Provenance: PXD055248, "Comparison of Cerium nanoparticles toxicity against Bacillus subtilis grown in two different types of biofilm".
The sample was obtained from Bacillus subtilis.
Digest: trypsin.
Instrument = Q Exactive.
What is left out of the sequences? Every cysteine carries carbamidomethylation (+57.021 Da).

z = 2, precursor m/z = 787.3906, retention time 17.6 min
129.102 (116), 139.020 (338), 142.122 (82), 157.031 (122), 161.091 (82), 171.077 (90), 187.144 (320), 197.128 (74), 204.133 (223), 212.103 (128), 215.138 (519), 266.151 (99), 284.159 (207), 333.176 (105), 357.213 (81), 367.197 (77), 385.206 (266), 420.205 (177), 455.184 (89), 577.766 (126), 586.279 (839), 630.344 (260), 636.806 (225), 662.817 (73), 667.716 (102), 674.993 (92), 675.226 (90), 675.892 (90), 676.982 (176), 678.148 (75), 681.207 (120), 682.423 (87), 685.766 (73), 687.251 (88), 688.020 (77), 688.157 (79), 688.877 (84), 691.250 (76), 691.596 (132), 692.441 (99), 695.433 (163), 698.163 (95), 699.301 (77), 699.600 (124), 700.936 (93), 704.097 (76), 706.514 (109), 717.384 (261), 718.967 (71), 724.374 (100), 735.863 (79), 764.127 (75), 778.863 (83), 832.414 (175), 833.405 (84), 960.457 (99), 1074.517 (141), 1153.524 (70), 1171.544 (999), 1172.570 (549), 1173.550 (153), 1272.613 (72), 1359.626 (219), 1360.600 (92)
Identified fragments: y1-H2O+ 129.102, a2+ 187.144, b2-H2O+ 197.128, y2+ 204.133, int PN 212.103, b2+ 215.138, b3-H2O+ 284.159, y3+ 333.176, b4-H2O+ 385.206, y4+ 420.205, int PNQD 455.184, y11-NH3++ 577.766, y11++ 586.279, y6+ 630.344, y12++ 636.806, y7+ 717.384, b7-H2O+ 724.374, precursor-NH3++ 778.863, y8+ 832.414, y9+ 960.457, y10+ 1074.517, y11+ 1171.544, y12+ 1272.613, y13+ 1359.626
Sequence: ITSTPNQDSPLSEGK, probability 0.99
Mods: none | Formula: C65H108N18O27 | Calculated mass: 1572.7631 Da | Matched intensity: 56% | Bond coverage: 11 of 14 | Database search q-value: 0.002 | Neutral mass: 1572.767 Da | Termini: one end was not made by the enzyme | Order not fixed by the main ion series: I1-T2, P10-L11, G14-K15